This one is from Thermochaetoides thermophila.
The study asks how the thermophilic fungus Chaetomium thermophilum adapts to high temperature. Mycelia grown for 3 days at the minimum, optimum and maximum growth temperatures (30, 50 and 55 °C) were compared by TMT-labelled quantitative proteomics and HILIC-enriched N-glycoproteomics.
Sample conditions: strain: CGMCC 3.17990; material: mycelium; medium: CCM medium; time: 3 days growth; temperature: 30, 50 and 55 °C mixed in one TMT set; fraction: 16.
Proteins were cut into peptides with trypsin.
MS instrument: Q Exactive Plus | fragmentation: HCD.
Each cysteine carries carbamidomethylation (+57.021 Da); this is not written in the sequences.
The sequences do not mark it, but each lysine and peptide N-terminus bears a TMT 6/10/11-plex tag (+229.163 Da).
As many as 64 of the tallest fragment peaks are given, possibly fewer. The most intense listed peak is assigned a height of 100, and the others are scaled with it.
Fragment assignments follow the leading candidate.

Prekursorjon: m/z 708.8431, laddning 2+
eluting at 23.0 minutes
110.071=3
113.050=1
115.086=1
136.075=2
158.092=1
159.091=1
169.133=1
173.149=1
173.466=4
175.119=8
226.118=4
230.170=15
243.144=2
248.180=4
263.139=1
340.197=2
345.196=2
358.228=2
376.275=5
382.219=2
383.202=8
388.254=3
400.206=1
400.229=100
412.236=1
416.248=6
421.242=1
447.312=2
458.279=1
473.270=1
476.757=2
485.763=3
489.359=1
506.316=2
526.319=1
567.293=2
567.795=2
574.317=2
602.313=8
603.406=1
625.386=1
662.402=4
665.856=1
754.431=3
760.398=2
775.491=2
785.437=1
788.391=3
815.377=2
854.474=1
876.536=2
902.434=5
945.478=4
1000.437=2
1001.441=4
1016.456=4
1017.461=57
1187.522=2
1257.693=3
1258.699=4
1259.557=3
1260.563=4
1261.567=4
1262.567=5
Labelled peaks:
mz,ion
175.119,y1 +R
400.229,y4 +PGA
815.377,y7 +WND
1001.441,y9 +GE
416.248,b1 +W
473.270,b2 +G
602.313,b3 +E
788.391,b4 +W
902.434,b5 +N
1017.461,b6 +D
158.092,y1-NH3
382.219,y4-H2O
383.202,y4-NH3
1000.437,b6-NH3
388.254,a1
574.317,a3
760.398,a4
226.118,int PGA
159.091,imm. W
230.170,cleaved tag
Best match: WGEWNDPGAR (prob. 99%)
PTMs: only the fixed ones; Chemical formula: C61[13C]4H90N17[15N]O18; Calculated monoisotopic mass: 1415.6785 Da; Explained intensity: 69%; Bond coverage: 7 of 9; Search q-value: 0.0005; From protein: amidase (CTHT_0059210, G0SD75); Protein's organism: Chaetomium thermophilum; Residues whose order the peaks leave open: P7-A9